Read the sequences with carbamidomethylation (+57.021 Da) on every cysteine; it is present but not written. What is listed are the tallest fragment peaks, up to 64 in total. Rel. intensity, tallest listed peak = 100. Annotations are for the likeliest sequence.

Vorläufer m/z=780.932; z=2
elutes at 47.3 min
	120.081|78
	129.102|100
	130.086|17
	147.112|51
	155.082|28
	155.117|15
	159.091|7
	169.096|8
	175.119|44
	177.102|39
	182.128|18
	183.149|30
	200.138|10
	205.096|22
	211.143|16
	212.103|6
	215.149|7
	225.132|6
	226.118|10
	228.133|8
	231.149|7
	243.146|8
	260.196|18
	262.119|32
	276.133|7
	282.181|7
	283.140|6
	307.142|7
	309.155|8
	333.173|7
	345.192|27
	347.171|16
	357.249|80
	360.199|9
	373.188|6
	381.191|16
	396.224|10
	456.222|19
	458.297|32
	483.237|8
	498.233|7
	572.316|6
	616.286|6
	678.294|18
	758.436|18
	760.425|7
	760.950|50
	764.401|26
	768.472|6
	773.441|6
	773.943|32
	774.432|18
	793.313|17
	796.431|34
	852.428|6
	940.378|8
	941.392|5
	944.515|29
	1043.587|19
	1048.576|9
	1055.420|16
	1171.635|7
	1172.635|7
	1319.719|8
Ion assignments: {"147.112": "y1", "260.196": "y2", "357.249": "y3", "458.297": "y4", "758.436": "y7", "944.515": "y8", "1043.587": "y9", "1171.635": "y10", "243.146": "b2", "129.102": "y1-H2O", "130.086": "y1-NH3", "225.132": "b2-H2O", "226.118": "b2-NH3", "373.188": "b3-NH3", "215.149": "a2", "347.171": "internal-AFQ", "120.081": "immonium F", "159.091": "immonium W", "1172.635": "y10 iso1"}
Peptide call: (carb)-KAFQVWSNVTPLK (confidence 99%)
Mods: carbamylation on the N-terminus
Bonds covered: 9 of 12
Measured neutral mass: 1559.849 Da

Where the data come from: The sample comes from Homo sapiens. Recorded for this sample: material: lung tissue; clinical group: lung squamous cell carcinoma tumor; method: label-free LC-MS/MS, Q Exactive, basic reversed-phase fractionation; fraction: bRPLC fraction 10. Digest: trypsin. The technique used to fragment the peptides was HCD.